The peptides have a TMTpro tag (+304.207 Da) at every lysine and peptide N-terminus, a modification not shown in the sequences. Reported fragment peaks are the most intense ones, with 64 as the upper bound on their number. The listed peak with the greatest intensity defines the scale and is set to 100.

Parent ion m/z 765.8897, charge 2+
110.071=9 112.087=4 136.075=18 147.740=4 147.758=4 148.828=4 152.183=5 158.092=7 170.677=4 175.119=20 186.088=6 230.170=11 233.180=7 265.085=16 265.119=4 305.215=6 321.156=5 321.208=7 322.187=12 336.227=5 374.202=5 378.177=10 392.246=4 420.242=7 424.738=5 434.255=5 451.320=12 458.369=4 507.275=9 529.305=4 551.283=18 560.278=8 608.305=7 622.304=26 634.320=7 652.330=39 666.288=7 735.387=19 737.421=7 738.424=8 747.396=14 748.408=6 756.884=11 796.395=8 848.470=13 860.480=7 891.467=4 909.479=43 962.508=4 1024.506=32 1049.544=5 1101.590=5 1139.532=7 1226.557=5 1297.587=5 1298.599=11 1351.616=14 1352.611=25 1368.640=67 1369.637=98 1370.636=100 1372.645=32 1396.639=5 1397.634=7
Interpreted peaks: {"R-NH3 immonium": 112.087, "Y immonium": 136.075, "y1-NH3": 158.092, "y1": 175.119, "tag ion": 305.215, "y2-NH3": 321.156, "y3-NH3": 378.177, "b1": 392.246, "b2": 507.275, "b3": 622.304, "y6-NH3": 666.288, "b4": 735.387, "p-H2O++": 756.884, "y7": 796.395, "b5": 848.470, "y8-H2O": 891.467, "y8": 909.479, "b6": 962.508, "y9": 1024.506, "b7": 1049.544, "y10": 1139.532}
Potential peptides:
* SDDIINSSGYR, probability 99%
Mods: only the fixed ones | Formula: C58[13C]7H104N16[15N]2O24 | Calculated mass: 1529.7646 Da | Mass error: +0.1 ppm | Share of listed intensity explained: 30% | Organism: Mus musculus | Neutral mass: 1529.765 Da

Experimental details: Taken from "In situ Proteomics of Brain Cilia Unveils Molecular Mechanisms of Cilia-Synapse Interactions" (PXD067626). The sample was taken from Mus musculus. Sample conditions: extract: streptavidin-enriched biotinylated proteins; fraction: fraction 2. Digestion was done with trypsin. Fragmentation by HCD.